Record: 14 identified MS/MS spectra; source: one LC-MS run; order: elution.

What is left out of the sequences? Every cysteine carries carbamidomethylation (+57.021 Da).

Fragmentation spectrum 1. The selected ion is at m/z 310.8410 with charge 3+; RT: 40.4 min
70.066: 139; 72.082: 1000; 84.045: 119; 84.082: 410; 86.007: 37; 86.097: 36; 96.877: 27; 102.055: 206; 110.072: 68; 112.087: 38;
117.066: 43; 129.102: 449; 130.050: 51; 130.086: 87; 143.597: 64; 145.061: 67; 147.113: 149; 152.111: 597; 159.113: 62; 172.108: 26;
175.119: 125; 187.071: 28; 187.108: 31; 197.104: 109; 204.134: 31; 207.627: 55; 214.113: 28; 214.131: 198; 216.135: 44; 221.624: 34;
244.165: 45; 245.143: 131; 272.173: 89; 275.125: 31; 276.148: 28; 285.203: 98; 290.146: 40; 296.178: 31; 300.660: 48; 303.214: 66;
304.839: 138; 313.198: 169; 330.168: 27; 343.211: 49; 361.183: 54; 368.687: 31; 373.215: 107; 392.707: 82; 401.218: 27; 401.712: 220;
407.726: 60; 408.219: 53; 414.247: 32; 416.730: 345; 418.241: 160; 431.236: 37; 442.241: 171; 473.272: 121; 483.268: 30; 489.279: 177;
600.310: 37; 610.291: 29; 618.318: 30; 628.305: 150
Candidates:
* GRVEADRK [probable]
Identified fragments:
72.082,imm(V)
84.045,imm(E-H2O)
84.082,imm(K-NH3)
102.055,imm(E)
112.087,imm(R-NH3)
129.102,y1-H2O
130.086,y1-NH3
143.597,y2-NH3^2
147.113,y1
152.111,y2^2
187.071,int(AD)
197.104,b2-NH3
214.131,b2
221.624,b4^2
245.143,y4^2
285.203,a3
300.660,y5-H2O^2
303.214,y2
304.839,precursor-H2O^3
313.198,b3
392.707,b7^2
401.218,y3-NH3
414.247,a4
418.241,y3
442.241,b4
489.279,y4
600.310,y5-H2O
610.291,b6-H2O
618.318,y5
628.305,b6

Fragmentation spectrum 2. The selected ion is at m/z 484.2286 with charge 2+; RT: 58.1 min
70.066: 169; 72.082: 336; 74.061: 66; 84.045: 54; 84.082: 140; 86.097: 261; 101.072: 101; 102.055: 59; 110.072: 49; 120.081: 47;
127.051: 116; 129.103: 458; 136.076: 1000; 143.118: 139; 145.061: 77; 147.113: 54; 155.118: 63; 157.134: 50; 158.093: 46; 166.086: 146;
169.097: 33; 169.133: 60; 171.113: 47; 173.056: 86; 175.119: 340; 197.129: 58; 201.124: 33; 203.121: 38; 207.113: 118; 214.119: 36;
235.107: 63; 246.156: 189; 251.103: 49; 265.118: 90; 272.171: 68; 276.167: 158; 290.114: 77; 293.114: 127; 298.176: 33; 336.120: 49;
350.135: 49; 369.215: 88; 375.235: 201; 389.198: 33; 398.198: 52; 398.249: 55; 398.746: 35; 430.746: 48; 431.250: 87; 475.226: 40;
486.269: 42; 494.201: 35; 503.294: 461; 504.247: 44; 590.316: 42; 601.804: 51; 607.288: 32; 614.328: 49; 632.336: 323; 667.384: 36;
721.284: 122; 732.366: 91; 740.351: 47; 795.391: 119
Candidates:
* GDYEQVTR [confident]
Identified fragments:
72.082,imm(V)
74.061,imm(T)
84.045,imm(E-H2O)
101.072,imm(Q)
102.055,imm(E)
136.076,imm(Y)
145.061,a2
158.093,y1-NH3
173.056,b2
175.119,y1
201.124,int(VT)
265.118,int(YE-CO)
276.167,y2
293.114,int(YE)
336.120,b3
375.235,y3
389.198,y6-H2O^2
475.226,precursor-H2O^2
486.269,y4-NH3
503.294,y4
614.328,y5-H2O
632.336,y5

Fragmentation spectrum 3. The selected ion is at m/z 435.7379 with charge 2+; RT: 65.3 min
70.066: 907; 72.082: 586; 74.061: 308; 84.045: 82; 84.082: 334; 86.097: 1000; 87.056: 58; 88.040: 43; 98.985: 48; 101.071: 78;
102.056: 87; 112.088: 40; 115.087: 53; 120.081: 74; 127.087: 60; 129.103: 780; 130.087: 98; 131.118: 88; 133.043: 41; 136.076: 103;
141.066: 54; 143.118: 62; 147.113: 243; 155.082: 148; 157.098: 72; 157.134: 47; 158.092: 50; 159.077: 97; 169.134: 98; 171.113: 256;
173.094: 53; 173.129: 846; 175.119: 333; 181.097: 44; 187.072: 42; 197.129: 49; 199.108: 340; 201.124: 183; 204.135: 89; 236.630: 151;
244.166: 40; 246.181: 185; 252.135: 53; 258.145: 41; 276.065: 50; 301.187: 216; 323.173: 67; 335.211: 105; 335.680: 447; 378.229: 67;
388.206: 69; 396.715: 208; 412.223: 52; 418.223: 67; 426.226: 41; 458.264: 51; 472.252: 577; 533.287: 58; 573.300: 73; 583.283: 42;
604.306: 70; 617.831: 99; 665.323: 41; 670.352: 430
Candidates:
* SIPTPAER [probable]
Identified fragments:
70.066,imm(P)
74.061,imm(T)
84.045,imm(E-H2O)
86.097,imm(L/I)
102.056,imm(E)
112.088,imm(R-NH3)
158.092,y1-NH3
171.113,int(PT-CO)
173.129,a2
175.119,y1
181.097,int(PT-H2O)
199.108,int(PT)
201.124,b2
236.630,y4^2
335.680,y6^2
472.252,y4
573.300,y5
670.352,y6

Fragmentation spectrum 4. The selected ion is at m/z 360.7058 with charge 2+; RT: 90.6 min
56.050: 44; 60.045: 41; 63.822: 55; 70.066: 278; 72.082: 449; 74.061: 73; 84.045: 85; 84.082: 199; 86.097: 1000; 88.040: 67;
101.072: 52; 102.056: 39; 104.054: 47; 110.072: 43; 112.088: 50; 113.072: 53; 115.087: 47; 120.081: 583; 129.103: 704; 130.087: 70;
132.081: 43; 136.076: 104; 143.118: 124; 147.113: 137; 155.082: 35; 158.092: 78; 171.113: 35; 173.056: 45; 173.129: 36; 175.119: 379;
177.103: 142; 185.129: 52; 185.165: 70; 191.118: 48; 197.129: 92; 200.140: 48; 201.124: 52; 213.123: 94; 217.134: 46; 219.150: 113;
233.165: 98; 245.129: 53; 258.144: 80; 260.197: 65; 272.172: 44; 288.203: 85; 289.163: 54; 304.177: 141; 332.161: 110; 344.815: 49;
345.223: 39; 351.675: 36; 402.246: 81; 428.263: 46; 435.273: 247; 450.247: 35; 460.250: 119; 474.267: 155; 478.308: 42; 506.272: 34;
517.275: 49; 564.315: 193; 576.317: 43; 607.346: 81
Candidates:
* FLQAGGK [probable]
Identified fragments:
84.045,imm(Q-NH3)
84.082,imm(K-NH3)
86.097,imm(L/I)
101.072,imm(Q)
120.081,imm(F)
129.103,y1-H2O
130.087,y1-NH3
147.113,y1
233.165,a2
460.250,b4
517.275,b5

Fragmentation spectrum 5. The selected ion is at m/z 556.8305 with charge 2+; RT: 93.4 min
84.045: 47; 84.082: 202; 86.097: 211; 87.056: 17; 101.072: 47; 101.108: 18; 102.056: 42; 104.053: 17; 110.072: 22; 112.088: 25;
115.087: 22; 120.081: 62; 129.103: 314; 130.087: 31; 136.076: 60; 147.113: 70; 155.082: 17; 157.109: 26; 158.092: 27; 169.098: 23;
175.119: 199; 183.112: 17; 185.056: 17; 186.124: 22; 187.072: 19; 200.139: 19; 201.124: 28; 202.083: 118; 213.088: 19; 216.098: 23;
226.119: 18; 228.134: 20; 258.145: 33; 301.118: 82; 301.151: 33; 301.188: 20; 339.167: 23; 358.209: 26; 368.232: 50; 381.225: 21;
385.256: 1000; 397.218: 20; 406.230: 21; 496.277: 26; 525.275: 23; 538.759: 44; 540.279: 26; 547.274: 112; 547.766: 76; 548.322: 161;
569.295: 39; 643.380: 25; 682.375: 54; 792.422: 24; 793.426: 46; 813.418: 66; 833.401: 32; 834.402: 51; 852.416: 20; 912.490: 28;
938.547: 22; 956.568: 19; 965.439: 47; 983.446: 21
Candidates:
* RALEALAAAAR [probable]
Identified fragments:
84.045,imm(E-H2O)
86.097,imm(L/I)
102.056,imm(E)
112.088,imm(R-NH3)
157.109,y1-H2O
158.092,y1-NH3
175.119,y1
548.322,precursor-NH3^2
643.380,y7
938.547,b10
956.568,y10

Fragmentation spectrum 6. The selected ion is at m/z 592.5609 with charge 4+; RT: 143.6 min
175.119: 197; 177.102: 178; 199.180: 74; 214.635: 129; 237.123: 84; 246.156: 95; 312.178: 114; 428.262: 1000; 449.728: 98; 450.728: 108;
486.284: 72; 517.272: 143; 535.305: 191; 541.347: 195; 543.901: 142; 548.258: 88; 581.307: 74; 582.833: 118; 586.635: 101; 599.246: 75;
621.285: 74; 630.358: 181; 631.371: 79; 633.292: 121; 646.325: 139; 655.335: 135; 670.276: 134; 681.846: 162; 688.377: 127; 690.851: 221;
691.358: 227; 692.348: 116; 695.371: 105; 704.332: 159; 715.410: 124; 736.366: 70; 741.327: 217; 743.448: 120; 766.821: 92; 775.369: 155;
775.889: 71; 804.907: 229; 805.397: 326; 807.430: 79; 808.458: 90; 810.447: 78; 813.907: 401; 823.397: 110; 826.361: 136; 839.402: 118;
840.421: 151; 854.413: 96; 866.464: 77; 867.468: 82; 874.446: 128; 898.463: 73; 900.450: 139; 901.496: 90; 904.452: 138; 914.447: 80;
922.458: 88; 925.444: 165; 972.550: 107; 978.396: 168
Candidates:
* KSVHEPMQTGITAIDAM(+15.99)IPVGR [probable]
Identified fragments:
175.119,y1
214.635,y4^2
428.262,y4
541.347,y5
581.307,b5
646.325,b12-H2O^2
655.335,b12^2
681.846,b13-H2O^2
688.377,y6
690.851,b13^2
691.358,b13^2 13C
804.907,b15^2
810.447,y8-CH4SO
840.421,b16^2
874.446,y8

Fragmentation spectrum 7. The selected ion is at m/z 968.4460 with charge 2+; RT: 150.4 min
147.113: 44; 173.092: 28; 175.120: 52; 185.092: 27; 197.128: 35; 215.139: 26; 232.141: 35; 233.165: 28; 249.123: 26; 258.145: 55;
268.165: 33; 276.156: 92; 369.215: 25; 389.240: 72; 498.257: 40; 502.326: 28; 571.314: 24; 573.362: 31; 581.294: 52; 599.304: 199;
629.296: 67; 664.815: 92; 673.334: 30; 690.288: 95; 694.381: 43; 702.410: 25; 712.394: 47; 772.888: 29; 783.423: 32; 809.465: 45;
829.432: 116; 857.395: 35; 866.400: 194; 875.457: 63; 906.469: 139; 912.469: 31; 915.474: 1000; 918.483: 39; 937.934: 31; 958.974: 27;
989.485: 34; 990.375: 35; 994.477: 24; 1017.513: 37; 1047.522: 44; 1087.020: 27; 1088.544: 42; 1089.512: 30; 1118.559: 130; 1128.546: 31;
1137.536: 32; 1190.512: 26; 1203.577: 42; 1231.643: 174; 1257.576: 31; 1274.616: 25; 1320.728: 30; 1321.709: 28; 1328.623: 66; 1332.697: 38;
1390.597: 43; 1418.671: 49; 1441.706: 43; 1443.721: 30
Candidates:
* GFPSEGSADASAQEQLWR [probable]
Identified fragments:
175.120,y1
629.296,y11-NH3^2
857.395,y16-H2O^2
866.400,y16^2
912.469,y7-H2O
1017.513,y8
1088.544,y9
1203.577,y10
1257.576,y11-NH3
1274.616,y11
1418.671,y13

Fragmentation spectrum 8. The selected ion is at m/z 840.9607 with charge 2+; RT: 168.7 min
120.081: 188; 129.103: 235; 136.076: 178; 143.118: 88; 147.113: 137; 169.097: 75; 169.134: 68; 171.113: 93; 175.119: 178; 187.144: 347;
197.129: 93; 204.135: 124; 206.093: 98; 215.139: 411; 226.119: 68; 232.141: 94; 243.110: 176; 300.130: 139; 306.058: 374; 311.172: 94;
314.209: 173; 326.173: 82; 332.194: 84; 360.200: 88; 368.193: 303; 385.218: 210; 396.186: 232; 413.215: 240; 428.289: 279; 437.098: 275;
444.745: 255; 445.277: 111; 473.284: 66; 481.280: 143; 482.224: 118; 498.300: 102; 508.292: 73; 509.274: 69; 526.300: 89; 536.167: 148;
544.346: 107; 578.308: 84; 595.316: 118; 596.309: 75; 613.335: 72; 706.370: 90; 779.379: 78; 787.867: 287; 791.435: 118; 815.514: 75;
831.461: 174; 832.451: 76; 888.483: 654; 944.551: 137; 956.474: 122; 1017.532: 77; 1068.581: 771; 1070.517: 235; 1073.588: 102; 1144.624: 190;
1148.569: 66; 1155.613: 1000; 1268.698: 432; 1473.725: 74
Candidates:
* GGQGLISPNAAELLQGR [confident]
Identified fragments:
175.119,y1
232.141,y2
243.110,b3
300.130,b4
314.209,int(LIS)
360.200,y3
385.218,a5
396.186,b5-NH3
413.215,b5
473.284,y4
498.300,a6
508.292,b6-H2O
509.274,b6-NH3
526.300,b6
578.308,y11^2
595.316,b7-H2O
596.309,b7-NH3
613.335,b7
832.451,precursor-NH3^2
1068.581,y10
1155.613,y11
1268.698,y12

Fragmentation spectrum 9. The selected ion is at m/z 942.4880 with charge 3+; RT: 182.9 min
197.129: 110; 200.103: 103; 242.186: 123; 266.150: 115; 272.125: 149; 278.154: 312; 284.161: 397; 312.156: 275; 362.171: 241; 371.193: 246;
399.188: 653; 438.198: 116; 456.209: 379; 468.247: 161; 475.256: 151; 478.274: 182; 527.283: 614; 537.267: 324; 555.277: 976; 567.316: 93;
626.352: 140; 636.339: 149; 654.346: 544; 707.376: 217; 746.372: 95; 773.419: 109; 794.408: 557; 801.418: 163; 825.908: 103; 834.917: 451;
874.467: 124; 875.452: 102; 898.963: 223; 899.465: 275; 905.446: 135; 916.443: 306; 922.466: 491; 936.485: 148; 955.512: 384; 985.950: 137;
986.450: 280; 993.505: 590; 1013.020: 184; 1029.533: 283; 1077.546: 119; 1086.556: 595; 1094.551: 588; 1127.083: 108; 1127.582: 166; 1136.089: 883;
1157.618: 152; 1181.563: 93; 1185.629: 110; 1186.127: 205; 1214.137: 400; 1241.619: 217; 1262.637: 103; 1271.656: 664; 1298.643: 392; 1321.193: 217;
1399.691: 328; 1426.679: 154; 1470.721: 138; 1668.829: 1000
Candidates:
* SPVDGVVFDLKPTATGFTAQSTQTVMK [confident]
Identified fragments:
197.129,int(PV)
200.103,int(AQ)
242.186,int(LK)
266.150,b3-H2O
272.125,int(VDG)
278.154,y2
284.161,b3
312.156,int(PVD)
362.171,int(VFD)
371.193,a4
399.188,b4
438.198,b5-H2O
456.209,b5
468.247,int(PVDGV)
475.256,int(VFDL)
478.274,y4
527.283,a6
537.267,b6-H2O
555.277,b6
567.316,int(PVDGVV)
626.352,a7
636.339,b7-H2O
654.346,b7
707.376,y6
773.419,a8
794.408,y7
801.418,b8
825.908,y16-H2O^2
834.917,y16^2
898.963,y17^2
899.465,y17^2 13C
905.446,y8-NH3
916.443,b9
922.466,y8
936.485,precursor-H2O^3
955.512,y18^2
993.505,y9
1013.020,y19^2
1029.533,b10
1086.556,y20^2
1094.551,y10
1127.083,y21-H2O^2
1127.582,y21-NH3^2
1136.089,y21^2
1157.618,b11
1185.629,y22^2
1186.127,y22^2 13C
1214.137,y23^2
1241.619,y11
1262.637,y24-H2O^2
1271.656,y24^2
1298.643,y12
1321.193,y25^2
1399.691,y13
1470.721,y14
1668.829,y16

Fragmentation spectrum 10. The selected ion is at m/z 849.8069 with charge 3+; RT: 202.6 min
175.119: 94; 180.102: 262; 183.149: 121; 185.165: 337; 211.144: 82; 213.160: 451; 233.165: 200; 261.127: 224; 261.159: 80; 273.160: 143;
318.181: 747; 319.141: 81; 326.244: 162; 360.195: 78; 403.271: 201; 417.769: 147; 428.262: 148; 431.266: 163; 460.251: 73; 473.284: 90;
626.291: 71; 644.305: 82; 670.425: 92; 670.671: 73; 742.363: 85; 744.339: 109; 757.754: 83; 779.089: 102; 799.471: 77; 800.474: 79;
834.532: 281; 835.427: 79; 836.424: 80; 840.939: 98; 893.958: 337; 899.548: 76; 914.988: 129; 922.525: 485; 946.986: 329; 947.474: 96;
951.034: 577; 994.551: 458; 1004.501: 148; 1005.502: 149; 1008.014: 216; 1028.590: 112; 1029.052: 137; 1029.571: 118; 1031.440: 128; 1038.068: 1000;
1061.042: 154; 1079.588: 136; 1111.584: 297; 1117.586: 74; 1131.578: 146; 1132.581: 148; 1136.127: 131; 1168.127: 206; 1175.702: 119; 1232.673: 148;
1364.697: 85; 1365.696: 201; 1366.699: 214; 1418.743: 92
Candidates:
* IVLM(+15.99)SSGPSANIADIIDVPLPRPR [probable]
Identified fragments:
175.119,y1
183.149,int(PL-CO)
185.165,a2
211.144,int(PL)
213.160,b2
261.127,int(LM(+15.99))
326.244,b3
360.195,int(VLM(+15.99))
417.769,y7^2
473.284,b4
779.089,y22^3
834.532,y7
922.525,y17^2
951.034,y18^2
994.551,y19^2
1029.052,y20-H2O^2
1038.068,y20^2
1079.588,y21-CH4SO^2
1111.584,y21^2
1136.127,y22-CH4SO^2
1168.127,y22^2

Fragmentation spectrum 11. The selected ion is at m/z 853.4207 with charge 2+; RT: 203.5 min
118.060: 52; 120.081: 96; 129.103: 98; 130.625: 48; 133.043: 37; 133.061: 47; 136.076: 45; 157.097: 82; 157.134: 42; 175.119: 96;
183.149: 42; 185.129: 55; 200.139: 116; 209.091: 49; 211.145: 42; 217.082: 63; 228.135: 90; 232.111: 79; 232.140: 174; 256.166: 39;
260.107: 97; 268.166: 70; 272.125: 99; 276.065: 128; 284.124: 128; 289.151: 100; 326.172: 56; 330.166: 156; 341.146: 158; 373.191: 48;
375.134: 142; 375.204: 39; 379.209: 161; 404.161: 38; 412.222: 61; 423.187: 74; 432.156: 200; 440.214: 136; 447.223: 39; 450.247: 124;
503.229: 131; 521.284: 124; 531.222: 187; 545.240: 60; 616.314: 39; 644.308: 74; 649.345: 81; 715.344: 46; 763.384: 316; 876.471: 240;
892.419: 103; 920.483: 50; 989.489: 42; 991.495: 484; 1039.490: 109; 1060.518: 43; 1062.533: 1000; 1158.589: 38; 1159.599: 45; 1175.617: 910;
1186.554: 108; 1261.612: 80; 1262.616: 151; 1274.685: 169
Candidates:
* ALATYFFGSEEAMIR [probable]
Identified fragments:
120.081,imm(F)
136.076,imm(Y)
157.134,a2
175.119,y1
185.129,b2
256.166,b3
892.419,y8
1039.490,y9
1186.554,y10

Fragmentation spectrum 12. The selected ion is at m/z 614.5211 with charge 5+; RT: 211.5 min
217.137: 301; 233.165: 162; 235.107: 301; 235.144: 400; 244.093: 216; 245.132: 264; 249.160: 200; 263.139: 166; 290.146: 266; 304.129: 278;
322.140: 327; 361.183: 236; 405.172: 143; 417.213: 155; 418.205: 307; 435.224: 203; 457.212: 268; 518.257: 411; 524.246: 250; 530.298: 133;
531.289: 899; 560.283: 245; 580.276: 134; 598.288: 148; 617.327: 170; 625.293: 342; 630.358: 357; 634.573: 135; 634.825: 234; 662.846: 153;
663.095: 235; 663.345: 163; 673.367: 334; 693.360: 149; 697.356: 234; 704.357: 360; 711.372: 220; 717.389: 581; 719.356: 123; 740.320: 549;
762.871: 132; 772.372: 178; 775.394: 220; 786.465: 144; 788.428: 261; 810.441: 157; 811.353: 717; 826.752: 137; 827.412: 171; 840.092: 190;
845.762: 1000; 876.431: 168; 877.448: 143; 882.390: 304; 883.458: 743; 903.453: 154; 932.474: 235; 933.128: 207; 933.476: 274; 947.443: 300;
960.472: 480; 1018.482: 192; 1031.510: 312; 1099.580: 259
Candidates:
* VSSFLGAEADKVLVEAHSEPSELLEHFK [probable]
Identified fragments:
560.283,y4
673.367,y5
826.752,y22^3
845.762,y23^3
876.431,y15^2
877.448,b17^2
883.458,y24^3
932.474,y25^3
1099.580,y9
Probably co-isolated: YVSYALLAGDASVLQDR/3 at m/z 614.32, with b2 263.139, y2 290.146, y3 418.205, y4 531.289, y5 630.358, b6 697.356, y6 717.389, y7 788.428, b7 810.441, y8 903.453, y9 960.472, y10 1031.510

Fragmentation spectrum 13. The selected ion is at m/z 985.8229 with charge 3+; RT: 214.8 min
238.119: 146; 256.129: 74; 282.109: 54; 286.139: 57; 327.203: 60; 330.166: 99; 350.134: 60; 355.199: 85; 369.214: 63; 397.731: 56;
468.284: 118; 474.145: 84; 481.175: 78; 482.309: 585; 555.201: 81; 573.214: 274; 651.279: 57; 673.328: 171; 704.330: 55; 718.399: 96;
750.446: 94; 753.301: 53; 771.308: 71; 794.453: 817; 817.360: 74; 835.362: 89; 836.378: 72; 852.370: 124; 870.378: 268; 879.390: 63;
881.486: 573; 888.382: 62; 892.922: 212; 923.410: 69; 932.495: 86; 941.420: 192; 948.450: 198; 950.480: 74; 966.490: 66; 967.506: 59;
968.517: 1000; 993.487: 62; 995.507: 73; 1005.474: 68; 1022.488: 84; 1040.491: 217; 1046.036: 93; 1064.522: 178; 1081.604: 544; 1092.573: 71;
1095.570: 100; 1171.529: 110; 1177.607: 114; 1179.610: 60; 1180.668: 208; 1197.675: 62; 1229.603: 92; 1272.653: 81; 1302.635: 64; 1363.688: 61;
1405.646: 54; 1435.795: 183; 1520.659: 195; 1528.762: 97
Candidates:
* VDGDGEPTVAVMSFDPSAVLSSPTNPPLR [confident]
Identified fragments:
238.119,int(PSA-H2O)
256.129,int(PSA)
286.139,int(SPT)
350.134,int(SFD)
355.199,int(PSAV)
369.214,int(PTVA)
397.731,y7^2
468.284,int(PTVAV)
481.175,int(MSFD)
482.309,y4
555.201,b6-H2O
573.214,b6
718.399,y14^2
753.301,b8-H2O
794.453,y7
852.370,b9-H2O
870.378,b9
881.486,y8
923.410,b10-H2O
941.420,b10
968.517,y9
1022.488,b11-H2O
1040.491,b11
1081.604,y10
1171.529,b12
1180.668,y11
1435.795,y14
1520.659,b15

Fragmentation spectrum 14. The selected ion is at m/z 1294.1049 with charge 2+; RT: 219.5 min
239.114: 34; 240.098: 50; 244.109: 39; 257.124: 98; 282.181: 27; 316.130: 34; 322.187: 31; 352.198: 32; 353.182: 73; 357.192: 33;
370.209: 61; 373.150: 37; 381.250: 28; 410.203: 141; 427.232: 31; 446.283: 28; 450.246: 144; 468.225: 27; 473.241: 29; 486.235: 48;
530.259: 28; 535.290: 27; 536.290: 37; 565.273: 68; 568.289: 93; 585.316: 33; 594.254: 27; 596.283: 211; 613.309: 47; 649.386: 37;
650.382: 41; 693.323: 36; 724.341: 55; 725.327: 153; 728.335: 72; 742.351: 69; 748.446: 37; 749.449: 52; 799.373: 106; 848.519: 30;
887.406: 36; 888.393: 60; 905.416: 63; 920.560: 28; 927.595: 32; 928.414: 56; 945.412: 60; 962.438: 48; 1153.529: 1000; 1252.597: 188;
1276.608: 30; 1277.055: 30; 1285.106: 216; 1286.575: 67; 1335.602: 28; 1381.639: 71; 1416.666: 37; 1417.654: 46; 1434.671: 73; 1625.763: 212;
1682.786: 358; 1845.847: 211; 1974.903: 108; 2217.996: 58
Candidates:
* QQLGWEYGPFEVPQEAYDQFR [confident]
Identified fragments:
239.114,b2-H2O
240.098,b2-NH3
244.109,int(GW)
257.124,b2
316.130,int(WE)
322.187,y2
352.198,b3-H2O
353.182,b3-NH3
357.192,int(LGW)
370.209,b3
373.150,int(GWE)
410.203,b4-NH3
427.232,b4
450.246,y3
473.241,int(PFEV)
486.235,int(LGWE)
565.273,y4
585.316,a5
596.283,b5-NH3
613.309,b5
724.341,b6-H2O
725.327,b6-NH3
728.335,y5
742.351,b6
799.373,y6
887.406,b7-H2O
888.393,b7-NH3
905.416,b7
928.414,y7
945.412,b8-NH3
962.438,b8
1153.529,y9
1252.597,y10
1335.602,b11
1381.639,y11
1416.666,b12-H2O
1417.654,b12-NH3
1434.671,b12
1625.763,y13
1682.786,y14
1845.847,y15
1974.903,y16
2217.996,y18

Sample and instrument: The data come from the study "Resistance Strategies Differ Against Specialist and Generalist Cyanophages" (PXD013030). Conditions of this sample: organism: Synechococcus; treatment: cyanophage infection. Proteolytic enzyme: trypsin. Acquisition details: instrument Q Exactive, fragmentation HCD.